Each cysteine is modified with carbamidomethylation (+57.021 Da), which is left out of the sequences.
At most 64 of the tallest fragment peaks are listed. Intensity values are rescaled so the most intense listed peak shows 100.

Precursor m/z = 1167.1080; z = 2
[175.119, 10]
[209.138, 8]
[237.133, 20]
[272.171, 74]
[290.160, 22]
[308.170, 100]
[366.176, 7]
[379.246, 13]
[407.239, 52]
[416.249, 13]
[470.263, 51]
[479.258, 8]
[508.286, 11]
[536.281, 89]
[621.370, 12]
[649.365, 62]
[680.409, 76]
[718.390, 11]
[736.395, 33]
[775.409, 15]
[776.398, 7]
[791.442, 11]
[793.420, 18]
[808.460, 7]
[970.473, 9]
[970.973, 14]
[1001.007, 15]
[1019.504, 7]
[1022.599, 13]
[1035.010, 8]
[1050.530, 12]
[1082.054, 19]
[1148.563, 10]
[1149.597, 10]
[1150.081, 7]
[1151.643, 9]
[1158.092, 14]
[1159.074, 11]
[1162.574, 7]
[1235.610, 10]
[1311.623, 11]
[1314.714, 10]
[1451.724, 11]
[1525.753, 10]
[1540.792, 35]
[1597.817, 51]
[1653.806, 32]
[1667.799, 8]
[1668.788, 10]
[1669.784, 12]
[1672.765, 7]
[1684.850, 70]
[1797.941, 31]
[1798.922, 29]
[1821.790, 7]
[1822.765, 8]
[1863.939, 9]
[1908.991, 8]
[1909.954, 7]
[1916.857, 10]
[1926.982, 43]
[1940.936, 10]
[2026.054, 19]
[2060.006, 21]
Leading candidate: GIHVEISGPEYETLQPIHVSK
ID confidence: 0.99
Theoretical neutral mass: 2332.2063 Da; Cleavages seen: 15 of 20; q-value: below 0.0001; From protein: Electron transfer flavoprotein subunit beta (100114751, A0A7M7G9M9); Location: 84-104; Protein's organism: Nasonia vitripennis; Observed mass: 2332.201 Da; Order taken from the database: G1-I2, P9-E10, T13-L14, P16-I17, S20-K21
Interpreted peaks: {"internal-HV-28": 209.138, "internal-HV": 237.133, "b3-18": 290.160, "b3": 308.170, "internal-HVE": 366.176, "a4": 379.246, "b4": 407.239, "y4": 470.263, "internal-IHVE": 479.258, "a5": 508.286, "b5": 536.281, "a6": 621.370, "b6": 649.365, "y6": 680.409, "b7-18": 718.390, "b7": 736.395, "b8-18": 775.409, "y7-17": 791.442, "b8": 793.420, "y7": 808.460, "b18^2": 1001.007, "b10": 1019.504, "y9": 1022.599, "b19^2": 1050.530, "y19^2": 1082.054, "y10": 1151.643, "precursor-18^2": 1158.092, "b12": 1311.623, "y11": 1314.714, "b14": 1525.753, "y13": 1540.792, "y14": 1597.817, "b15": 1653.806, "y15-17": 1667.799, "y15-17 13C": 1668.788, "y15-17 13C2": 1669.784, "y15": 1684.850, "y16": 1797.941, "b17": 1863.939, "y17-18": 1908.991, "y17-17": 1909.954, "y17": 1926.982, "y18": 2026.054}

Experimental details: The material is from Nasonia vitripennis. Enzyme used for proteolysis: trypsin. For these measurements the instrument was Q Exactive HF.